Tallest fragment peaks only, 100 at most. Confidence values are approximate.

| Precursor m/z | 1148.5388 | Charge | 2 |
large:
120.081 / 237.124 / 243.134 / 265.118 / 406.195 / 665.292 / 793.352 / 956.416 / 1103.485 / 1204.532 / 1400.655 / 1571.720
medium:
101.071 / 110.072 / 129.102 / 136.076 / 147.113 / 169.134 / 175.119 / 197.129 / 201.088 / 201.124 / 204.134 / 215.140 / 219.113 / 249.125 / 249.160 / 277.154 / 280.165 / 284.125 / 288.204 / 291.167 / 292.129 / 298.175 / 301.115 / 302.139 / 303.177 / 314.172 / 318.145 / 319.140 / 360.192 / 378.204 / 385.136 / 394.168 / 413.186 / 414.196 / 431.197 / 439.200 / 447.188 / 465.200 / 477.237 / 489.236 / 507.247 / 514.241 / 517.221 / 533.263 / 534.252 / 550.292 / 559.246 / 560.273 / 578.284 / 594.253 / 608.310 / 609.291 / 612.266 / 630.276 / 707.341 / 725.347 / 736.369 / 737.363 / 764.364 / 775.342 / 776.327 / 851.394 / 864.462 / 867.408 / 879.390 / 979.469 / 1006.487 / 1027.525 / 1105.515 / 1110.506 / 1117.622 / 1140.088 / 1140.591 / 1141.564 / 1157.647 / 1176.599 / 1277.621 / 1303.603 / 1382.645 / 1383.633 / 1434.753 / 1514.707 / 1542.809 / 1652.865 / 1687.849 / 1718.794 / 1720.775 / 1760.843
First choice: TYIEAFGNPVTFYQMQDSGK
Confidence: 99%
Mods: none | Error: +4.9 ppm | Matched intensity: 75% | Bonds covered: 18 of 19 | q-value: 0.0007 | Order not shown by the fragments: T1-Y2
Peaks accounted for:
imm(Q)	101.071
imm(F)	120.081
y1-H2O	129.102
imm(Y)	136.076
y1	147.113
int(PV-CO)	169.134
int(PV)	197.129
int(EA)	201.088
int(VT)	201.124
y2	204.134
int(IE-CO)	215.140
int(AF)	219.113
a2	237.124
int(IE)	243.134
int(TF)	249.125
int(YI-CO)	249.160
b2	265.118
int(YI)	277.154
int(PVT-H2O)	280.165
y3	291.167
int(YQ)	292.129
int(PVT)	298.175
int(IEA)	314.172
int(FGN)	319.140
b3-H2O	360.192
b3	378.204
y4	406.195
int(FYQ)	439.200
int(YIEA)	477.237
b4-H2O	489.236
b4	507.247
y5-NH3	517.221
y5	534.252
a5	550.292
b5-H2O	560.273
b5	578.284
y10-NH3++	594.253
int(PVTFY)	608.310
y6	665.292
b6-H2O	707.341
b6	725.347
int(PVTFYQ)	736.369
b7-H2O	764.364
y7-H2O	775.342
y7-NH3	776.327
y7	793.352
b8-NH3	879.390
y8	956.416
y9	1103.485
y10	1204.532
y11	1303.603
y12-H2O	1382.645
y12-NH3	1383.633
y12	1400.655
y13	1514.707
y14	1571.720
y15	1718.794

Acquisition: Proteins were cut into peptides with trypsin. Instrument | Q Exactive.